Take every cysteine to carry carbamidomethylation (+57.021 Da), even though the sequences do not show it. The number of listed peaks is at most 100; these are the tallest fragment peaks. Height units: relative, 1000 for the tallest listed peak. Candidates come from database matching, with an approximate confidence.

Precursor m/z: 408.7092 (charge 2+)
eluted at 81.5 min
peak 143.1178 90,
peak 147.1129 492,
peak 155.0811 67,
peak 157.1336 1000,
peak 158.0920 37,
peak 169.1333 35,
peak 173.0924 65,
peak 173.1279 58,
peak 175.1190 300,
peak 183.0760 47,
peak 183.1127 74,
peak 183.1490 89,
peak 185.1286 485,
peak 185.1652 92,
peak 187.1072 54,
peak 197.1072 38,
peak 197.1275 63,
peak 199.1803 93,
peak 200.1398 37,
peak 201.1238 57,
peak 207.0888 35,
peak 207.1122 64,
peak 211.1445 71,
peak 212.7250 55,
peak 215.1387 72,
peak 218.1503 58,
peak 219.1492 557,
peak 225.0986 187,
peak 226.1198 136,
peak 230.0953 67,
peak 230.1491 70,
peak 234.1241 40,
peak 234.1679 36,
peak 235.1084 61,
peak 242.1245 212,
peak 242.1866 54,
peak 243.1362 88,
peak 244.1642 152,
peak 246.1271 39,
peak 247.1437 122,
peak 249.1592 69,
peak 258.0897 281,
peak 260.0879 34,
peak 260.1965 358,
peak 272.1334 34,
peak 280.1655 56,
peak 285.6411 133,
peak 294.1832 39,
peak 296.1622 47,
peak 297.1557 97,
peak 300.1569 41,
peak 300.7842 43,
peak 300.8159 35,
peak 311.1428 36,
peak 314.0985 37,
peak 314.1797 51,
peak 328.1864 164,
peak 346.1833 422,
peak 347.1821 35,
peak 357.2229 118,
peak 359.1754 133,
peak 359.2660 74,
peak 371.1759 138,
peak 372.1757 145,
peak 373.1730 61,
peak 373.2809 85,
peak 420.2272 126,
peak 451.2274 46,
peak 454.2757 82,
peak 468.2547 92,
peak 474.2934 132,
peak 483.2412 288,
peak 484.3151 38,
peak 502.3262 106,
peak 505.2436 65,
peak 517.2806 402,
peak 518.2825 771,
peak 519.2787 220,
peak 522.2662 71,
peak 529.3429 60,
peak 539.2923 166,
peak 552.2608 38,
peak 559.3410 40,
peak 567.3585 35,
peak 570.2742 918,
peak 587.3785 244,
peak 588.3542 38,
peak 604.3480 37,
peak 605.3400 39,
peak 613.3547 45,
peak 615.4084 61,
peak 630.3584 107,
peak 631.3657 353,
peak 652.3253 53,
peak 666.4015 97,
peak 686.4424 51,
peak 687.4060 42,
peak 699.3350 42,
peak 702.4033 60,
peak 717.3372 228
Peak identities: y1 175.1190, y3 346.1833, y4 483.2412, y4^2 242.1245, y5 570.2742, y5^2 285.6411, y6 717.3372, y6^2 359.1754, b2 247.1437, y1-NH3 158.0920, y2-NH3 272.1334, y5-H2O 552.2608, y6-H2O 699.3350, a2 219.1492
Sequence: VFSHGNR
Match probability: 95%
Mods: none
Formula: C35H53N13O10
Calculated monoisotopic mass: 815.4038 Da
Precursor error: +0.0 ppm
Intensity explained: 26%
Bonds covered: 5 of 6
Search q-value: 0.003
Observed mass: 815.404 Da
Order taken from the database: G5-N6

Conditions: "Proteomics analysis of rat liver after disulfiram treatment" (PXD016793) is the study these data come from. The sample is from Rattus norvegicus. Recorded for this sample: strain: Sprague-Dawley; material: liver; treatment: disulfiram; dose: 100 mg/kg body weight; medium: standard diet; time: 12 weeks. The proteins underwent trypsin digestion. The instrument in this experiment was Q Exactive; ions were fragmented by HCD.